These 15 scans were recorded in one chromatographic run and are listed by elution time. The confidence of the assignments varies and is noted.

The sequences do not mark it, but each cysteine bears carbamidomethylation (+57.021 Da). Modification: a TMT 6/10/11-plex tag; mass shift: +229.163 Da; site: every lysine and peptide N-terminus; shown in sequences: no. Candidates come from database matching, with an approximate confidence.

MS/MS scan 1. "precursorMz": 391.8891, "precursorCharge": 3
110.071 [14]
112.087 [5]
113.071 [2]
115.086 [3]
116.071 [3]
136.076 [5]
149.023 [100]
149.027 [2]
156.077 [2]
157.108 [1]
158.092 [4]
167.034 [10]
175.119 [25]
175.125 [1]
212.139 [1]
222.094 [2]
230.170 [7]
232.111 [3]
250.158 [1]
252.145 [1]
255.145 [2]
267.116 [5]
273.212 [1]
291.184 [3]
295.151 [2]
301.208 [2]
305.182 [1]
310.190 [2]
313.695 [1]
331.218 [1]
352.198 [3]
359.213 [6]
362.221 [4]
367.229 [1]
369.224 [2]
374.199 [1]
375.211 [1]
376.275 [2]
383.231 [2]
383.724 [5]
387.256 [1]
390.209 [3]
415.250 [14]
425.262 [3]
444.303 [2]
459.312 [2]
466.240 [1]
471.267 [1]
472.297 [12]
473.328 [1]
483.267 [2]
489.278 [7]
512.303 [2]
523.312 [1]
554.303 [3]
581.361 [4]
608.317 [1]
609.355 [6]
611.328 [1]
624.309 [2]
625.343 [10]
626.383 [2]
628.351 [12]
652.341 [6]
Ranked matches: unassigned

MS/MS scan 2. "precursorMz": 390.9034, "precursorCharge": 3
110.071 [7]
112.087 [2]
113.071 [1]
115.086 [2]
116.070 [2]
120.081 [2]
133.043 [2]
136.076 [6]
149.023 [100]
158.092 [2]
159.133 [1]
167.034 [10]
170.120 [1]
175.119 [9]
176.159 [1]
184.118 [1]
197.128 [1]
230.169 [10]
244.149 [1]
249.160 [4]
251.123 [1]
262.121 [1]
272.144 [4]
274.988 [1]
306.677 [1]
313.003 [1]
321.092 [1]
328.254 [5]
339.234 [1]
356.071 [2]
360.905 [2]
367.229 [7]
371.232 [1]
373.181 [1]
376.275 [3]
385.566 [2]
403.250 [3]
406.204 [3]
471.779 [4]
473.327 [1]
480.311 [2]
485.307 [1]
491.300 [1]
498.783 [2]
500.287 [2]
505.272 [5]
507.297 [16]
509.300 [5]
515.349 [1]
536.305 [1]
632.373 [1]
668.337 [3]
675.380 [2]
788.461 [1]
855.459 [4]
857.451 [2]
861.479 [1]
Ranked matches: no reliable match

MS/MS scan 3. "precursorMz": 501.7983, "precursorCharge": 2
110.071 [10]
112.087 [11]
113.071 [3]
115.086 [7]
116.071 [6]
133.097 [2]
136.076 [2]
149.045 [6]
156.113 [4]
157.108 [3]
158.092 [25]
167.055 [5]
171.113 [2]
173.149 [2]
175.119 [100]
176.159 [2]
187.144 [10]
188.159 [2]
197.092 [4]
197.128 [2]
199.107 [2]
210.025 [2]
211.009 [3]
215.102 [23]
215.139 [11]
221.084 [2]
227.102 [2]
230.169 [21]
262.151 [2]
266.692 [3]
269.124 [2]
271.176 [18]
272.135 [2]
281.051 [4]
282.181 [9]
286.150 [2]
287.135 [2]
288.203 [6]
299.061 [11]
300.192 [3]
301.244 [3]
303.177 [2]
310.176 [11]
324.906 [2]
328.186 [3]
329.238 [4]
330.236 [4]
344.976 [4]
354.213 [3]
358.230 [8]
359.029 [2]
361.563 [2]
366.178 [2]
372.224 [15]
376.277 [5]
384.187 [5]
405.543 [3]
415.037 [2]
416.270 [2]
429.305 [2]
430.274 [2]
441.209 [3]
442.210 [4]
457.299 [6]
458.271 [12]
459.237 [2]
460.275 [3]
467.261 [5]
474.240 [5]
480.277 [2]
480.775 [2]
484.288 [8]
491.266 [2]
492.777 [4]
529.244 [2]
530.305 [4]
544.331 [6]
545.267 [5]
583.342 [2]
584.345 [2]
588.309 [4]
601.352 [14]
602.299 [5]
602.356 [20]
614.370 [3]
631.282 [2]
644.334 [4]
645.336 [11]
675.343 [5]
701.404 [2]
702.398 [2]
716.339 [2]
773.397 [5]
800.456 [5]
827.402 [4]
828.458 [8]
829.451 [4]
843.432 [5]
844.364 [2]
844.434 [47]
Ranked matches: unknown

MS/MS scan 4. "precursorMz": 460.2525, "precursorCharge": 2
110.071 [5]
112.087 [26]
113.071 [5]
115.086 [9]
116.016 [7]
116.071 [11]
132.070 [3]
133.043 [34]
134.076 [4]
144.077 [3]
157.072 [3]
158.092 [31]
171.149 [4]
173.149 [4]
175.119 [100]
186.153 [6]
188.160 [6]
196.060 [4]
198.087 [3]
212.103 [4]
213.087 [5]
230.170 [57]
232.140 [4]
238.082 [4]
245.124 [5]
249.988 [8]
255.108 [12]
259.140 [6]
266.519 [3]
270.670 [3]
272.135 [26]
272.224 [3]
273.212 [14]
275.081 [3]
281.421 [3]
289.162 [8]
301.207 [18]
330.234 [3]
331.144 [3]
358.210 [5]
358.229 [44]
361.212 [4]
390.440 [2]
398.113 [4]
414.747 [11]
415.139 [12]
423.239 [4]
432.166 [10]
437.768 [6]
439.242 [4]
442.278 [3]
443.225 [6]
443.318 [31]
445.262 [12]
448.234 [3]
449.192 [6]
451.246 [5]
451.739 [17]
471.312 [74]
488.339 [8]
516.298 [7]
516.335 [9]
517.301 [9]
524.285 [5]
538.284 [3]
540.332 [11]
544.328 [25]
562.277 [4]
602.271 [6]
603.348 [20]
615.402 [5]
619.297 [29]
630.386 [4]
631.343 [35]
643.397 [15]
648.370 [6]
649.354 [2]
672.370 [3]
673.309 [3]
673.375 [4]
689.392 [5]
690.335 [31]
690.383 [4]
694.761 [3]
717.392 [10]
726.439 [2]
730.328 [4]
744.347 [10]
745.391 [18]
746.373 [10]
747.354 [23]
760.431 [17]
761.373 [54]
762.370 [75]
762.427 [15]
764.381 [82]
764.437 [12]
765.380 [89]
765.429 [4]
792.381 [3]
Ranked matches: unassigned

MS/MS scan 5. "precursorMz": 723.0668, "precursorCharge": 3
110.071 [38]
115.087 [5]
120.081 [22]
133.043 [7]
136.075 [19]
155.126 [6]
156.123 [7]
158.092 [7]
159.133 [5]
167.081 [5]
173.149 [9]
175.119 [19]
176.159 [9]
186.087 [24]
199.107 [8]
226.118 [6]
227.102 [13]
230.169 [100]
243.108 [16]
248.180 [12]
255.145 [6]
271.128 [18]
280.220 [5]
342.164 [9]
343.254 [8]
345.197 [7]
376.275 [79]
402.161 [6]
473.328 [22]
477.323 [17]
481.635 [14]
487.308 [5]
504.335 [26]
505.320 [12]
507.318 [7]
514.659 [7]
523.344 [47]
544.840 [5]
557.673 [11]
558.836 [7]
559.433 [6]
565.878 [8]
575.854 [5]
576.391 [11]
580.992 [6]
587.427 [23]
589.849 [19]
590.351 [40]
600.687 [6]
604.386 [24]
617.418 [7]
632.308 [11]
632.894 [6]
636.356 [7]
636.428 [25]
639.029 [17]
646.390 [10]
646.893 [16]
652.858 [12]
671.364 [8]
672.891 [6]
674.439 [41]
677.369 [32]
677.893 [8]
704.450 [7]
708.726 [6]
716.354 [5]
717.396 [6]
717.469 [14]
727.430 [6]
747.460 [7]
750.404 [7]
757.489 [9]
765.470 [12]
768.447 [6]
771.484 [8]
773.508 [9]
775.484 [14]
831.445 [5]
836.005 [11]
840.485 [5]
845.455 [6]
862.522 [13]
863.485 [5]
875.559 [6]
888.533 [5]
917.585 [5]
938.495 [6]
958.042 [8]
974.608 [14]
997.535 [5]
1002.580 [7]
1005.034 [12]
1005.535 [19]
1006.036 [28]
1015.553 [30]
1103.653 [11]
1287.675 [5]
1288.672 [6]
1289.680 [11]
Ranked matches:
1. GTEDVTKDINEMK [75%]
Marked peaks:
y1	376.275
y2	507.318
y3	636.356
y4	750.404
y5	863.485
y9²⁺	768.447
b4	632.308
b8²⁺	652.858
b8-NH3	1287.675
prec-NH3³⁺	717.396
cleaved tag	230.169
b8-NH3 isotope	1288.672

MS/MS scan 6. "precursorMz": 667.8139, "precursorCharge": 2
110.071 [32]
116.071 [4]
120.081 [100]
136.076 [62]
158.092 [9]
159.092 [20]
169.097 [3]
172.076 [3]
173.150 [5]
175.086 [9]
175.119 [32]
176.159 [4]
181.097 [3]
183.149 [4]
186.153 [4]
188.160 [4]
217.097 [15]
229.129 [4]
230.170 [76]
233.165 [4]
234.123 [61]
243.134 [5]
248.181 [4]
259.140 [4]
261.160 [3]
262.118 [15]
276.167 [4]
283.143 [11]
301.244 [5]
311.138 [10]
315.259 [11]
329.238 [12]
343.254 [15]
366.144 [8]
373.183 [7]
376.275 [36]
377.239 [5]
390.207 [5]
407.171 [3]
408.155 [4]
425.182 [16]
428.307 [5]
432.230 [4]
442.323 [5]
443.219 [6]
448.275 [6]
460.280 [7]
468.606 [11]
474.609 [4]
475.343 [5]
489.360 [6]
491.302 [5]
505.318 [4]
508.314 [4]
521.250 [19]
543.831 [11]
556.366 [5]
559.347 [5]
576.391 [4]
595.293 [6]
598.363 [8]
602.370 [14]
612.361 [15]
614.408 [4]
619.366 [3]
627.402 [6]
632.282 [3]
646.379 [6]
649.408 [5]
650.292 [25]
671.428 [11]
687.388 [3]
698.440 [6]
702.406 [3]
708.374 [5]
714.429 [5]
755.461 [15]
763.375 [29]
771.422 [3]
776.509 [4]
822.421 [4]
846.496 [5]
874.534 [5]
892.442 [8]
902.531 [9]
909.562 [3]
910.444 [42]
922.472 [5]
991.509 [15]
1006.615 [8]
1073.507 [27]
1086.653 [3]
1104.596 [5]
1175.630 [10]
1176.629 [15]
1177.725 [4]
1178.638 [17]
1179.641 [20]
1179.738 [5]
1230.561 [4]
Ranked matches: unknown

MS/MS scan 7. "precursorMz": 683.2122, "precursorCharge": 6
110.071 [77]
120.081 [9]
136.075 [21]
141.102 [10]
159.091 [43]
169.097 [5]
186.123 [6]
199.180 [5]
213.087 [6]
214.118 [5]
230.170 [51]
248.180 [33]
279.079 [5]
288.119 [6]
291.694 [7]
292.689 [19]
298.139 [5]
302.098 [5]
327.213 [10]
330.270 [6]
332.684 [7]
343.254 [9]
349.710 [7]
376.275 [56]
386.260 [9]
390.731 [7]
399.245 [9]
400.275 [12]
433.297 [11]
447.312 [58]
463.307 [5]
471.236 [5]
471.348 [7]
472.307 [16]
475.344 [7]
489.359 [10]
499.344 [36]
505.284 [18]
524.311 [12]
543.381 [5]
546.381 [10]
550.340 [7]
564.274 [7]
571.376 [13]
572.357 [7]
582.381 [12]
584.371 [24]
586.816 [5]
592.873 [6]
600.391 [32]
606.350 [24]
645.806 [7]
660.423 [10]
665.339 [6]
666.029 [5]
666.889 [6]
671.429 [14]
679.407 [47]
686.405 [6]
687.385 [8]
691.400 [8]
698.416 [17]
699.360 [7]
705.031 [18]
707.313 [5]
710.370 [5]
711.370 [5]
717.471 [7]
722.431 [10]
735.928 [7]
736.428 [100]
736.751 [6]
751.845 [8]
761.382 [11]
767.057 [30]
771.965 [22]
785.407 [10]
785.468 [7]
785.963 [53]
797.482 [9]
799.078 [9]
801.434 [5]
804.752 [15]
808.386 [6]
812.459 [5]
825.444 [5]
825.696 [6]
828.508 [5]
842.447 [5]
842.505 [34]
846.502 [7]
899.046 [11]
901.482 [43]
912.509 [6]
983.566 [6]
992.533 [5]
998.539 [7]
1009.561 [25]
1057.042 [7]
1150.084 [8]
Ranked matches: unassigned

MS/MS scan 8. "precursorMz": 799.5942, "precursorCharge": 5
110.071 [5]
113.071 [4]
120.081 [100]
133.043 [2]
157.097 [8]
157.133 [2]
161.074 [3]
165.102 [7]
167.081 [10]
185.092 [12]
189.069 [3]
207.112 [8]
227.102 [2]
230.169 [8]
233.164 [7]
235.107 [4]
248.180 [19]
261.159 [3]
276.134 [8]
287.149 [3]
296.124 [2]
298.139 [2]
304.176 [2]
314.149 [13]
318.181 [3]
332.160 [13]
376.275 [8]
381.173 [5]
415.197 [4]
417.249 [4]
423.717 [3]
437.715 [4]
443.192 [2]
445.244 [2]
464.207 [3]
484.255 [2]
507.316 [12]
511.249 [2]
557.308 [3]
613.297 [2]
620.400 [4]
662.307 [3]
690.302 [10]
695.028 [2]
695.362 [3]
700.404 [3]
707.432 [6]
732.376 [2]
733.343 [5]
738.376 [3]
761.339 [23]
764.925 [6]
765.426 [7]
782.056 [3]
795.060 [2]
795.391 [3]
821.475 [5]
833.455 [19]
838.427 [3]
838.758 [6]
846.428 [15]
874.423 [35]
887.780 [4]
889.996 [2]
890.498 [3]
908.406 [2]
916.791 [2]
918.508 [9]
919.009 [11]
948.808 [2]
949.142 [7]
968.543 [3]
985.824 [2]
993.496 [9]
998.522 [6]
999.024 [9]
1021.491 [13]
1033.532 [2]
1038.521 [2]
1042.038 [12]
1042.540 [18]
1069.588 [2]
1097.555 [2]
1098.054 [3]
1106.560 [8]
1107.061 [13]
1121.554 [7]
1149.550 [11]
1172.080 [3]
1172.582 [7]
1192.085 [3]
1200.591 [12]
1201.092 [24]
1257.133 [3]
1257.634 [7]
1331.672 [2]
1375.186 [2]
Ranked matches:
1. FRCPEALFQPSFLGMESCGIHETTFNSIMK as its M+1 isotope [85%]
Marked peaks:
y1	376.275
y2	507.316
y3	620.400
y4	707.432
y5	821.475
y6	968.543
y7	1069.588
b12-H2O²⁺	846.428
int. PEA	298.139
int. PSF-H2O	314.149
int. FLG	318.181
int. PSF	332.160
int. PSFL	445.244
immonium H	110.071
immonium F	120.081
immonium C(cam)	133.043
cleaved tag	230.169

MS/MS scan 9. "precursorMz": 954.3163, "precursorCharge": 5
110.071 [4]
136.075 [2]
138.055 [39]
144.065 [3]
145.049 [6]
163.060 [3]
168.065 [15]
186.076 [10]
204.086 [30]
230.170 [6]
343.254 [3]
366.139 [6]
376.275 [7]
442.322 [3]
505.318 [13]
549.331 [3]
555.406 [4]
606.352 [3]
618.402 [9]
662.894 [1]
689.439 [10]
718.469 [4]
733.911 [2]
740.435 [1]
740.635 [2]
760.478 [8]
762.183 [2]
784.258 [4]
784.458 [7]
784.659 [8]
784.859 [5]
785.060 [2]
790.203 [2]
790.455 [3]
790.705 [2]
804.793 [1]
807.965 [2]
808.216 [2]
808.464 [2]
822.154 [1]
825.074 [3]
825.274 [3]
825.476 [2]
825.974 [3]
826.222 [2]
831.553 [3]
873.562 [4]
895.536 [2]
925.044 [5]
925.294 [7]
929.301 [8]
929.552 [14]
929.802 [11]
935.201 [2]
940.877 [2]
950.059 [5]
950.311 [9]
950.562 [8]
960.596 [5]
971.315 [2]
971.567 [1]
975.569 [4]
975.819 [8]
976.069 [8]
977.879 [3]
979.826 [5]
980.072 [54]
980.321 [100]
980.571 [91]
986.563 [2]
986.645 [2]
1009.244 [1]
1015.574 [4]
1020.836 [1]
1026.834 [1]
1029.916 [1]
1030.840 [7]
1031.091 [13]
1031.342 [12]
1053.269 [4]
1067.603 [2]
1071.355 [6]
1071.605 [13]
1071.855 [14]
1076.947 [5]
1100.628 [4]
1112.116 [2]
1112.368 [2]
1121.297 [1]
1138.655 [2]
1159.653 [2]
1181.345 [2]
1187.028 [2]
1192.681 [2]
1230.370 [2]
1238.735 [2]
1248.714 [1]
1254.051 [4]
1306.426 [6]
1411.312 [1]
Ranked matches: none found

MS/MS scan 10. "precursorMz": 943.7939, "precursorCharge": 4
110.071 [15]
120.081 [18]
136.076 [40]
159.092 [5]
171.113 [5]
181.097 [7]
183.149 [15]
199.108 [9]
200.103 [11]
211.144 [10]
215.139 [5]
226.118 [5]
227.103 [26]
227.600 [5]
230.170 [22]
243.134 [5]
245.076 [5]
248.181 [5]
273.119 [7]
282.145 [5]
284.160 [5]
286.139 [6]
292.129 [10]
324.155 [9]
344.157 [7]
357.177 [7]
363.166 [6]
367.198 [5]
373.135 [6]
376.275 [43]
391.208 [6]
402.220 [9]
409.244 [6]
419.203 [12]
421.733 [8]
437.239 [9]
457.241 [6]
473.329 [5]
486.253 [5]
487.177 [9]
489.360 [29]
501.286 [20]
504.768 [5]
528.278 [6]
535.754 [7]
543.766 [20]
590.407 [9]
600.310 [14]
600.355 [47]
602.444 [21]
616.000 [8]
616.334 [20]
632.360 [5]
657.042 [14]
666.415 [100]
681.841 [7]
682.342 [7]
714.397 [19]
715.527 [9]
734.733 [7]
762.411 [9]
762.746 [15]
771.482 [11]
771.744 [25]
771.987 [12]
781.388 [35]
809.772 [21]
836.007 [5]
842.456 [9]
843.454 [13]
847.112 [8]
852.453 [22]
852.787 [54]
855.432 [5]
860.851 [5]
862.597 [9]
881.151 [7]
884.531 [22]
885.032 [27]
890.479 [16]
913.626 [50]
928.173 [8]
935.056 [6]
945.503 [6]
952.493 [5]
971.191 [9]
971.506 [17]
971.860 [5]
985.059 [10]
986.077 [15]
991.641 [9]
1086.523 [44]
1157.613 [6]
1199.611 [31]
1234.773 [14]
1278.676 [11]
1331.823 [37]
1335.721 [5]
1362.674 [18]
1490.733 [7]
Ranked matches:
1. TLEGGRKPLHYAADCGQLEILEFLLLK [90%]
Source protein: Myotrophin (Mtpn, P62774)
Marked peaks:
y1	376.275
y2	489.360
y3	602.444
y4	715.527
y5	862.597
y6	991.641
b17³⁺	771.744
b19³⁺	852.453
immonium H	110.071
immonium F	120.081
immonium Y	136.076
cleaved tag	230.170
b19³⁺ isotope	852.787

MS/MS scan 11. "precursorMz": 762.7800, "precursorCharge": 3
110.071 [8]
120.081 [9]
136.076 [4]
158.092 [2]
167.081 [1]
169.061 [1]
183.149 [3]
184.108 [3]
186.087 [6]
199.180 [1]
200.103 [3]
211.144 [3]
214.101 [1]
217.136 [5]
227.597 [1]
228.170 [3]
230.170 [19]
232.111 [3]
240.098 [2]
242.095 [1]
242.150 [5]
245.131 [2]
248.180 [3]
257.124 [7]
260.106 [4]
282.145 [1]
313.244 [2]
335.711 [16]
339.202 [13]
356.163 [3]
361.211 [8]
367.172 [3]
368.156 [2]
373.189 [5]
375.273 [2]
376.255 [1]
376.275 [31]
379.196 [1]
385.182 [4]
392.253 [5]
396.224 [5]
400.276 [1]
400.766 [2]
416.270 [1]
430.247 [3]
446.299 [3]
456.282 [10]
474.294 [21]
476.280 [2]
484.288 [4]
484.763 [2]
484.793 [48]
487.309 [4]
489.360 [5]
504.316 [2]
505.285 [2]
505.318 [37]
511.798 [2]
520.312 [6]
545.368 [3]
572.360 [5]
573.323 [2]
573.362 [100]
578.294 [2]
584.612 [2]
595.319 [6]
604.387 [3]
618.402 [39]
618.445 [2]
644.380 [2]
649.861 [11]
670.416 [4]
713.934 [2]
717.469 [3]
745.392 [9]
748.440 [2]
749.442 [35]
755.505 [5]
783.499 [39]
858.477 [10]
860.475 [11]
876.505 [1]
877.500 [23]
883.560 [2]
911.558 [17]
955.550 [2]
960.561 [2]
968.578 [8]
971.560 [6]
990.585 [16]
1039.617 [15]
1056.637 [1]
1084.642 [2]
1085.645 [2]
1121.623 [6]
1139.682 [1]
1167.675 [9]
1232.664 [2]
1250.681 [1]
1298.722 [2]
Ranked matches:
1. VTAEDLILIENELDIK [70%]
Marked peaks:
y1	376.275
y2	489.360
y3	604.387
y4	717.469
y6	960.561
b5	745.392
b6	858.477
b7	971.560
b8	1084.642
cleaved tag	230.170
b8 isotope	1085.645
Another precursor seems to contribute: MIVPLQGAQMLQMLEK, 3+, precursor 763.44. Ions: b2 474.294, y2 505.318, b3 573.362, y3 618.402, b4 670.416, y4 749.442, b5 783.499, y5 877.500, b6 911.558, b7 968.578, y6 990.585, b8 1039.617, y7 1121.623, b9 1167.675, b10 1298.722

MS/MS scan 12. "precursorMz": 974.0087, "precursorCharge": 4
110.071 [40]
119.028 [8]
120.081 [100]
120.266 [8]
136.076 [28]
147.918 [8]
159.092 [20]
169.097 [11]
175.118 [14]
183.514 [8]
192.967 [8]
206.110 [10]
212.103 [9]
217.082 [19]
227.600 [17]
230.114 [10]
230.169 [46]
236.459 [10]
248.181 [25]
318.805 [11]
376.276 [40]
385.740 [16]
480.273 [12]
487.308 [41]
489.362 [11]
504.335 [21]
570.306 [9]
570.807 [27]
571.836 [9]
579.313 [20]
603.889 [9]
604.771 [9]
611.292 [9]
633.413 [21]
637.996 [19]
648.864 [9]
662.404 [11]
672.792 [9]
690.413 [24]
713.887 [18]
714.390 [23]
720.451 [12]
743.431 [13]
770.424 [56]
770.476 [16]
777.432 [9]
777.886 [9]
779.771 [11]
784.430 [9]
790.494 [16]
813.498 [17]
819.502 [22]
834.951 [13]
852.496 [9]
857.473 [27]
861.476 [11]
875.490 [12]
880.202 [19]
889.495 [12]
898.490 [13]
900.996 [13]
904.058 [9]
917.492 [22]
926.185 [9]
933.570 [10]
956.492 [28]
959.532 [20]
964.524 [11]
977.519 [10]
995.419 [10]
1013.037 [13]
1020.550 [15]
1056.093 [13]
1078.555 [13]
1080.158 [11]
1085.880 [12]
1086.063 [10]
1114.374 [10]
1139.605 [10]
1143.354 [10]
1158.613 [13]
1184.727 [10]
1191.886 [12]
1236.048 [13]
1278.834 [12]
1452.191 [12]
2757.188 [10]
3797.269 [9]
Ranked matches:
1. IWDVNVNSVVSTFPMGSNVLDQQLGCLWQK [60%]
Marked peaks:
y1	376.276
y2	504.335
y3	690.413
y6	1020.550
b4	743.431
b5	857.473
y2-NH3	487.308
b8-H2O	1139.605
immonium F	120.081
immonium W	159.092
cleaved tag	230.169

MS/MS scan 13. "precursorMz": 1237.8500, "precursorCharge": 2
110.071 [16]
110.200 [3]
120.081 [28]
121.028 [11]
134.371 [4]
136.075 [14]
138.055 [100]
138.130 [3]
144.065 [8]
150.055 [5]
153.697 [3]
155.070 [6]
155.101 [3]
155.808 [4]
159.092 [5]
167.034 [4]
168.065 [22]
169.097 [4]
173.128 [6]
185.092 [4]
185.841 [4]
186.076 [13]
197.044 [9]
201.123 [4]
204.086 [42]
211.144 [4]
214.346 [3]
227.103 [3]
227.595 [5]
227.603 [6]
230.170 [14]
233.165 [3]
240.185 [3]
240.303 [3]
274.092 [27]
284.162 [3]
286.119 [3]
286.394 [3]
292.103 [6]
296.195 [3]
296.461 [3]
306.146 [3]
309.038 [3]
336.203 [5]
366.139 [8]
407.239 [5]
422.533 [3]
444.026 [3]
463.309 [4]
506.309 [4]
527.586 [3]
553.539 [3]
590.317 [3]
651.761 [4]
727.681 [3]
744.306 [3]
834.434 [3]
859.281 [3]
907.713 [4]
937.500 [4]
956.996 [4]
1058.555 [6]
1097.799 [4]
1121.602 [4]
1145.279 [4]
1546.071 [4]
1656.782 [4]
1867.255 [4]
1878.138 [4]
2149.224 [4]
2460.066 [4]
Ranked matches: unassigned

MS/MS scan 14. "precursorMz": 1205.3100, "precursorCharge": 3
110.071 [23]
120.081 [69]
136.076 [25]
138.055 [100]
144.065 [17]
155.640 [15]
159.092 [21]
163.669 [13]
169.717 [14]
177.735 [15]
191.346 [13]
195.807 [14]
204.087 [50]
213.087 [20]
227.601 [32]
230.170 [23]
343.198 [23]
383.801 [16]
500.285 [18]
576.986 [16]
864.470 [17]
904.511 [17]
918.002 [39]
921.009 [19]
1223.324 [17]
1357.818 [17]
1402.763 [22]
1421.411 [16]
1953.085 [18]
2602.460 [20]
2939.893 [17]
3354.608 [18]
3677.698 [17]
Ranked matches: none found

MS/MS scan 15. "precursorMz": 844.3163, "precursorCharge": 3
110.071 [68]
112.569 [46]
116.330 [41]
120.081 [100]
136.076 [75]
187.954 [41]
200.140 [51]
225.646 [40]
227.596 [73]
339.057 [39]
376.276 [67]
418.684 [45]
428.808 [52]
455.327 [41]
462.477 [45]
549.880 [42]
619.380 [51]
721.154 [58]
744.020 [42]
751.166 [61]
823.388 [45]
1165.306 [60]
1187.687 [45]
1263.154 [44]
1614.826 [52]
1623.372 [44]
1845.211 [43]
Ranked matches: no reliable match

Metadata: Biological source: Mus musculus. Recorded for this sample: strain: C57BL/6N; sex: male and female mixed in TMT set. Protein digestion was performed with trypsin. Mass spectrometer: Orbitrap Exploris 240. Fragmentation method: HCD.